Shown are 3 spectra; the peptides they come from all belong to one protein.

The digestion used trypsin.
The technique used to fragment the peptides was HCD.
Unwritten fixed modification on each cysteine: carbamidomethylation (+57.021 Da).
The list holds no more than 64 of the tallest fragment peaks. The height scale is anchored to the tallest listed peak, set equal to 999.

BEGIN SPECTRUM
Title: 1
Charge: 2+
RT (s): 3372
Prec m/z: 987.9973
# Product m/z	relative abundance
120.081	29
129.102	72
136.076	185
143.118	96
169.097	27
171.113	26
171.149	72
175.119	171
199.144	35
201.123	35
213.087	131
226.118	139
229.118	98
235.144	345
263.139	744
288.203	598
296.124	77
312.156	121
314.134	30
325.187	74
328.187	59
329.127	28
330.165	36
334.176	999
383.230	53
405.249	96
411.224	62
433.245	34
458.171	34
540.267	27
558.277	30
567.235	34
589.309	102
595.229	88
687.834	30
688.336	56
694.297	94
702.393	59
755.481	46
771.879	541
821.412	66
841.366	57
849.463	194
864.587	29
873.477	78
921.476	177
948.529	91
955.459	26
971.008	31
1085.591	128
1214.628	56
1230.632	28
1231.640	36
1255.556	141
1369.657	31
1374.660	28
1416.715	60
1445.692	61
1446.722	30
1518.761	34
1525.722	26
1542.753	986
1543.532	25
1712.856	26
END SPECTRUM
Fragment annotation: 120.081 = immonium F | 136.076 = immonium Y | 143.118 = VA-CO internal | 169.097 = PA internal | 171.113 = VA internal | 175.119 = y1 | 201.123 = DL-CO internal | 229.118 = DL internal | 235.144 = a2 | 263.139 = b2 | 288.203 = y2 | 329.127 = PAC internal | 334.176 = b3 | 405.249 = a4 | 433.245 = b4 | 458.171 = PACE internal | 589.309 = y4 | 595.229 = PACEH internal | 687.834 = y10++ | 694.297 = PACEHV internal | 702.393 = y5 | 771.879 = y12++ | 821.412 = y13++ | 849.463 = y6 | 948.529 = y7 | 1085.591 = y8 | 1214.628 = y9 | 1374.660 = y10 | 1445.692 = y11 | 1525.722 = y12-NH3 | 1542.753 = y12 | 1712.856 = y14
First choice: YVAVPACEHVFIWDLR - 99%

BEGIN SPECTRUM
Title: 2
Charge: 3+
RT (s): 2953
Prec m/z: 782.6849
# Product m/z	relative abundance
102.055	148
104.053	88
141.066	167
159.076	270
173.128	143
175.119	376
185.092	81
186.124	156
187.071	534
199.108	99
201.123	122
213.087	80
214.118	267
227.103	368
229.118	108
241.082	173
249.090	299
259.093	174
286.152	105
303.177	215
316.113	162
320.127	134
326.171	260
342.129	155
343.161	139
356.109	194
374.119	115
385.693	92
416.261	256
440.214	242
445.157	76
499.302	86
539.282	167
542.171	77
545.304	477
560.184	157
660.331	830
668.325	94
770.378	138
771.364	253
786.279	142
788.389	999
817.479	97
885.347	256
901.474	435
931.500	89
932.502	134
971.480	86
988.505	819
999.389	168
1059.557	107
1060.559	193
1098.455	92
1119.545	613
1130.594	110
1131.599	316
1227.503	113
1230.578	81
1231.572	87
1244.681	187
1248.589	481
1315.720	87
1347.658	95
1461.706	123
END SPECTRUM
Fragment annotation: 102.055 = immonium E | 104.053 = immonium M | 159.076 = a2 | 173.128 = SL-CO internal | 175.119 = y1 | 185.092 = DP-CO internal | 186.124 = VN-CO internal | 187.071 = b2 | 199.108 = PE-CO internal | 201.123 = SL internal | 213.087 = DP internal | 214.118 = VN internal | 227.103 = PE internal | 229.118 = EV internal | 241.082 = EE-H2O internal | 259.093 = EE internal | 286.152 = y2-NH3 | 303.177 = y2 | 316.113 = b3 | 326.171 = PEV internal | 342.129 = EDP internal | 343.161 = EVN internal | 356.109 = EED-H2O internal | 374.119 = EED internal | 385.693 = y6-H2O++ | 416.261 = y3 | 440.214 = PEVN internal | 445.157 = b4 | 539.282 = PEVNV internal | 542.171 = b5-H2O | 545.304 = y4 | 560.184 = b5 | 660.331 = y5 | 668.325 = PEVNVE internal | 770.378 = y6-H2O | 771.364 = y6-NH3 | 786.279 = b7 | 788.389 = y6 | 885.347 = b8 | 901.474 = y7 | 971.480 = y8-NH3 | 988.505 = y8 | 999.389 = b9 | 1098.455 = b10 | 1119.545 = y9 | 1227.503 = b11 | 1230.578 = y10-H2O | 1231.572 = y10-NH3 | 1248.589 = y10 | 1347.658 = y11 | 1461.706 = y12
First choice: GEEEDPEVNVEMSLQDEIQR - 99%

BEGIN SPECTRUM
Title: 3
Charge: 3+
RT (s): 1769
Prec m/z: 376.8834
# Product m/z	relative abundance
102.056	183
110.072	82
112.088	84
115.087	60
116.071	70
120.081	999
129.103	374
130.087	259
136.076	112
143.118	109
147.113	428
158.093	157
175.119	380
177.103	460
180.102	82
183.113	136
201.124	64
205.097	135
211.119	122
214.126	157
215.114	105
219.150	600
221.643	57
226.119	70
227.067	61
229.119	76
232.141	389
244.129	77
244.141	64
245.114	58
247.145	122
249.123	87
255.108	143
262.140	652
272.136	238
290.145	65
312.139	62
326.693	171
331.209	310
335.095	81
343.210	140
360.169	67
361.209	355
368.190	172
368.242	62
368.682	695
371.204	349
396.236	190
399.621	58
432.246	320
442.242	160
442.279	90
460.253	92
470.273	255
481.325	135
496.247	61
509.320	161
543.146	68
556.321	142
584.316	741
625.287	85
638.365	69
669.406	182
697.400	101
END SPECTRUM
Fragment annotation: 112.088 = immonium R-NH3 | 129.103 = y1-H2O | 130.087 = y1-NH3 | 147.113 = y1 | 177.103 = b3-H2O++ | 244.129 = y2-H2O | 244.141 = a2 | 245.114 = y2-NH3 | 255.108 = b2-NH3 | 262.140 = y2 | 272.136 = b2 | 343.210 = a3 | 361.209 = y3 | 371.204 = b3 | 432.246 = y4 | 442.279 = a4 | 470.273 = b4 | 556.321 = a5 | 584.316 = b5 | 669.406 = a6 | 697.400 = b6
First choice: DRVVNLAVDK - 99%

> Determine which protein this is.
WD repeat-containing protein 3 (WDR3, Q9UNX4, Homo sapiens).

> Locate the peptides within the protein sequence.
YVAVPACEHVFIWDLR (38-53), DRVVNLAVDK (280-289), GEEEDPEVNVEMSLQDEIQR (336-355).

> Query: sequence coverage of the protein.
Coverage 5% (46/943 residues).